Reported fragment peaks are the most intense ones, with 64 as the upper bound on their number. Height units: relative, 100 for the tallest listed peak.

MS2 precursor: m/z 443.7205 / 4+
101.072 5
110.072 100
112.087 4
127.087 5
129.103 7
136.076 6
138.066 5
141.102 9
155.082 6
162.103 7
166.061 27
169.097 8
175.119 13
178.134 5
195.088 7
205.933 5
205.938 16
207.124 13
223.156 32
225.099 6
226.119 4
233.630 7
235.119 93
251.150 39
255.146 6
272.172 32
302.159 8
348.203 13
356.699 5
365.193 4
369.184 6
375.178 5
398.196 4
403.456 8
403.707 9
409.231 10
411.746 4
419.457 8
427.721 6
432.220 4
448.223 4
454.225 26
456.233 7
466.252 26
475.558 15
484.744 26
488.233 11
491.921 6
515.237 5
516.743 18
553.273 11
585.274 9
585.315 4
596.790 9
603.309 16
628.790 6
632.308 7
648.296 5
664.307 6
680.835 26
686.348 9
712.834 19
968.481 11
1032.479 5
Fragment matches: 101.072 immonium Q, 110.072 immonium H, 112.087 immonium R-17, 127.087 internal GP-28, 141.102 internal PA-28, 155.082 internal GP, 169.097 internal PA, 175.119 y1, 195.088 internal HG, 207.124 a2, 223.156 internal HL-28, 225.099 internal SH, 226.119 internal PQ, 233.630 y4(2+), 235.119 b2, 251.150 internal HL, 255.146 y2-17, 272.172 y2, 302.159 y5(2+), 348.203 b3, 409.231 y3, 419.457 y15(4+), 427.721 prec-64(4+), 456.233 y8-64(2+), 466.252 y4, 475.558 y13(3+), 484.744 y9-64(2+), 488.233 y8(2+), 516.743 y9(2+), 585.315 b6-18, 596.790 y11-64(2+), 603.309 y5, 628.790 y11(2+), 632.308 y12-64(2+), 664.307 y12(2+), 680.835 y13-64(2+), 686.348 y6-64, 712.834 y13(2+), 968.481 y9-64, 1032.479 y9
Candidates, best first:
1) PHLPASHGPQM[Oxidation]HGHPR 0.99
Elemental formula: C76H114N28O20S
Monoisotopic mass: 1770.8485 Da
Share of listed intensity explained: 77%
Bond coverage: 12 of 15
Measured neutral mass: 1770.853 Da
Residues whose order the peaks leave open: S6-H7, P9-M11

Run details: Sample source (organism): Homo sapiens. The proteins were cleaved with trypsin. Ions fragmented via HCD.